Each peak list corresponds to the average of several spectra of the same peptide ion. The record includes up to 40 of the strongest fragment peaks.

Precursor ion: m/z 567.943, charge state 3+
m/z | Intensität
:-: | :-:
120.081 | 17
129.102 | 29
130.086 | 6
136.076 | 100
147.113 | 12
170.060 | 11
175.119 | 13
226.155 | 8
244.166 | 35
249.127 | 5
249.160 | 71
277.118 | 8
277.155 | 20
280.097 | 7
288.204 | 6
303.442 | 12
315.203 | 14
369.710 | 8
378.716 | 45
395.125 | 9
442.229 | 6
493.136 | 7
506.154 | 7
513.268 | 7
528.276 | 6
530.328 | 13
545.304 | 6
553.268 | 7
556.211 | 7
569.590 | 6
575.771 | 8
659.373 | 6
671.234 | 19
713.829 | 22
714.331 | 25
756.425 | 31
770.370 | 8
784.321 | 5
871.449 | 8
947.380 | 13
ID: YLFEC(+57.02)KDSESKAPK (secure, 99%)
Formula: C75H116N18O25S
Backbone bonds with an ion: 7 of 13
Annotation:
147.113	y1
244.166	y2
315.203	y3
530.328	y5
659.373	y6
277.155	b2
553.268	b4
129.102	y1-H2O
130.086	y1-NH3
226.155	y2-H2O
249.160	a2
249.127	internal FE-CO
277.118	internal FE
120.081	F immonium
136.076	Y immonium

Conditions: The sample was sourced from Escherichia coli. Acquired with HCD fragmentation.